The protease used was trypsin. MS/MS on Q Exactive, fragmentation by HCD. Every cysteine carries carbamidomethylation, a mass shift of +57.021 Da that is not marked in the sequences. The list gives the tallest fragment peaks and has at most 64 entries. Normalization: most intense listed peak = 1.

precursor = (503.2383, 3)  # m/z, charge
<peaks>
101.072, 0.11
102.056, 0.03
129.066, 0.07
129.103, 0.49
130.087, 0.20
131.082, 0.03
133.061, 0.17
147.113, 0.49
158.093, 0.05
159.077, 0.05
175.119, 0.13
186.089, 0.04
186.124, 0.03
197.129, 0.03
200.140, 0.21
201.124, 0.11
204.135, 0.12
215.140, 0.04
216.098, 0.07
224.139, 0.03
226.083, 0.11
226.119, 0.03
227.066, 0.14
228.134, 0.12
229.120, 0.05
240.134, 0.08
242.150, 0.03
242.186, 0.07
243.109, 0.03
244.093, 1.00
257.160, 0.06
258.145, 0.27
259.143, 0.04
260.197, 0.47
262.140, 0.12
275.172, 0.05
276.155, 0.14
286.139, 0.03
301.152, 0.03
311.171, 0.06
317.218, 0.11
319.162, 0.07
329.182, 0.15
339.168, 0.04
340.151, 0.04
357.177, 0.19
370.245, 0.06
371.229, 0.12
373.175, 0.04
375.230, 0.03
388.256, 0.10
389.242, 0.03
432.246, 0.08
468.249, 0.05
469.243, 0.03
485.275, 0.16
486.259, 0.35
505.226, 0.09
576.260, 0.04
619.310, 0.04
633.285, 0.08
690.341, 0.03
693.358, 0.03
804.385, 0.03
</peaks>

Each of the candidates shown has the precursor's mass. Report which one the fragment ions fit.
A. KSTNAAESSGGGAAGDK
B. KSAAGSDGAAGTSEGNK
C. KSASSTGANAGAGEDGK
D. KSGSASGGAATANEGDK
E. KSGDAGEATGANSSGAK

C, KSASSTGANAGAGEDGK. How many b and y ions does each candidate match? 3 for A, 3 for B, 9 for C, 4 for D and 2 for E.

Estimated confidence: high
Matched peaks: {"immonium E": 102.056, "y1-H2O": 129.103, "y1-NH3": 130.087, "y1": 147.113, "y2-H2O": 186.124, "y2": 204.135, "y3-H2O": 301.152, "y3": 319.162, "b4-NH3": 357.177, "y5": 505.226, "y6": 576.260, "b7": 619.310, "y7": 633.285, "b8": 690.341, "b9": 804.385}